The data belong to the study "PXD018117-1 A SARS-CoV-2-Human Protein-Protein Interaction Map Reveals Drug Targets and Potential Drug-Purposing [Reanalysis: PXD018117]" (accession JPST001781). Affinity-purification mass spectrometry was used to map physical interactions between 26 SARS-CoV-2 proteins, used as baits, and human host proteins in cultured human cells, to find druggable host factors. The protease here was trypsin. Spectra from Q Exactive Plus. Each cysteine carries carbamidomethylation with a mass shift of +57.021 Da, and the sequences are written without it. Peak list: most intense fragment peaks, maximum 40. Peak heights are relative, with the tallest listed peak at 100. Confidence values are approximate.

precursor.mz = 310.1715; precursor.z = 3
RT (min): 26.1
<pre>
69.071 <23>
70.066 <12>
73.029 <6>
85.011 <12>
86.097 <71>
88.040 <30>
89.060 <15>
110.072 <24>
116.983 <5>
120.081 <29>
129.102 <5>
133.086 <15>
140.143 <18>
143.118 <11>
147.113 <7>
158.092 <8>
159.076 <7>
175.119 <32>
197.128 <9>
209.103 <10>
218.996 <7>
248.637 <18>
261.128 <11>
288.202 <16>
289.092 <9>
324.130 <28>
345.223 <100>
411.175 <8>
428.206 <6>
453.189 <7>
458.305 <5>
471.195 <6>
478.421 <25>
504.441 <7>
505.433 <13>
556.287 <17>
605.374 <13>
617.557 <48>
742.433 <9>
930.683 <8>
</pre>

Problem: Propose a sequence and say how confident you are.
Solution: DAHFIGLR
Assignment confidence: 0.99

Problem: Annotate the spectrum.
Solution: 86.097 imm. L/I, 88.040 a1+, 110.072 imm. H, 120.081 imm. F, 158.092 y1-NH3+, 159.076 a2+, 175.119 y1+, 209.103 int AH, 288.202 y2+, 324.130 b3+, 345.223 y3+, 453.189 b4-H2O+, 458.305 y4+, 471.195 b4+, 605.374 y5+, 742.433 y6+

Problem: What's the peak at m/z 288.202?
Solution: m/z 288.202 is y2+: the last 2 residues (LR), charge 1+.

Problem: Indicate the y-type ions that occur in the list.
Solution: y1, y2, y3, y4, y5 and y6.